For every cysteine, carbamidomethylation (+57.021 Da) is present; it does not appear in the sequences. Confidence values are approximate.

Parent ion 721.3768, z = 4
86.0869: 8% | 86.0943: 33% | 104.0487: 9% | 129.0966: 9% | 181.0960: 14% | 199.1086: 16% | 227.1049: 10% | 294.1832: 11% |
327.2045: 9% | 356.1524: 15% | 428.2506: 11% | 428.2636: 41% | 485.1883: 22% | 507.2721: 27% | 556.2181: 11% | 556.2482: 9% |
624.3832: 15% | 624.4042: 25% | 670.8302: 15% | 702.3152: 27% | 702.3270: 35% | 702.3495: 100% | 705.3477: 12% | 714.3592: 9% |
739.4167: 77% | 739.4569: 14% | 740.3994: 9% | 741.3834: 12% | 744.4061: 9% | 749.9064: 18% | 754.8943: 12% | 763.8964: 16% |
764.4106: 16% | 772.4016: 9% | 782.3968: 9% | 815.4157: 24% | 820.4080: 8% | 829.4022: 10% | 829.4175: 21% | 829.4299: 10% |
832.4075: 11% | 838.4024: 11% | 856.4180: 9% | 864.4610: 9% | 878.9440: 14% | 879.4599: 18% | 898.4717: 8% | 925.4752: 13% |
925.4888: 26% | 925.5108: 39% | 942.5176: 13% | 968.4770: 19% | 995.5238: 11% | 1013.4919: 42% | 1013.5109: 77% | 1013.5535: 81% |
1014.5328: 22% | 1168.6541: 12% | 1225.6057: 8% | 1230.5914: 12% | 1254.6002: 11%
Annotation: 702.3270 [y_6], 815.4157 [y_7 +I], 1013.5109 [y_9 +PT], 829.4175 [y_15++], 428.2636 [b_4], 624.3832 [b_6 +PV], 739.4167 [b_7 +D], 925.4888 [b_8 +W], 670.8302 [b_12++], 714.3592 [b_13++ +S], 763.8964 [b_14++ +V], 829.4022 [b_15++ +M], 878.9440 [b_16++ +V], 995.5238 [y_9-H2O], 705.3477 [b_13-H2O++], 820.4080 [b_15-H2O++], 485.1883 [PEEE internal], 86.0943 [immonium L/I]
Proposed peptides: {"RVATPVDWKDGDSVMVLPTIPEEEAK": 0.99}
PTMs: none; Precursor error: +8.6 ppm; Explained intensity: 38%; Protein match: Peroxiredoxin-6 (PRDX6, P30041); Taxon: Homo sapiens; Precursor neutral mass: 2881.478 Da; Stretches of unproven order: R1-T4, P5-V6, K9-G11, P18-T19, P21-K26

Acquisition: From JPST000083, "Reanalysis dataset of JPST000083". Sample organism: Homo sapiens. Sample conditions: strain: 414C2 induced pluripotent stem cell line; material: cells. For digestion, trypsin was used. Spectra were acquired on TripleTOF 5600.